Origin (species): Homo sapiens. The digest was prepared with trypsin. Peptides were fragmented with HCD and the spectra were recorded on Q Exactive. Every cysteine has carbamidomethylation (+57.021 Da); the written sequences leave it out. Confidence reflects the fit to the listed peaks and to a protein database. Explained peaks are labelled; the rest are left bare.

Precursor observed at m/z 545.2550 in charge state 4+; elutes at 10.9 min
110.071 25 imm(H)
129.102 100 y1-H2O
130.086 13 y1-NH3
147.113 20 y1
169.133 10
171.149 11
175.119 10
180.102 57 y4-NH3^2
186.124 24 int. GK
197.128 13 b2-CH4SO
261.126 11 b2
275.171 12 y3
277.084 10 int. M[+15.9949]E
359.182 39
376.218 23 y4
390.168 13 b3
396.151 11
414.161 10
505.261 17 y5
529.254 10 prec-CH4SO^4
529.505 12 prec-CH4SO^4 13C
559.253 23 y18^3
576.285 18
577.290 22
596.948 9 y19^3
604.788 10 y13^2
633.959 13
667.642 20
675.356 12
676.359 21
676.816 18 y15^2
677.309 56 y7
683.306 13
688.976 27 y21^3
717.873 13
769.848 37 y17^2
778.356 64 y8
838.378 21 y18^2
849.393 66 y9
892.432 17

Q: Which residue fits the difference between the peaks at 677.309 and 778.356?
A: The gap is 101.047, which matches threonine (T), residue mass 101.048.

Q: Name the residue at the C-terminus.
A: Lysine [K].

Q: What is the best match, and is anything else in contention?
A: LM[+15.9949]ELHGEGSSSGKATGDETGAK
Probability: 99%

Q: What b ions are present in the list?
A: b2 and b3.

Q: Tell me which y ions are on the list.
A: y1, y3, y4, y5, y7, y8, y9, y13, y15, y17, y18, y19 and y21.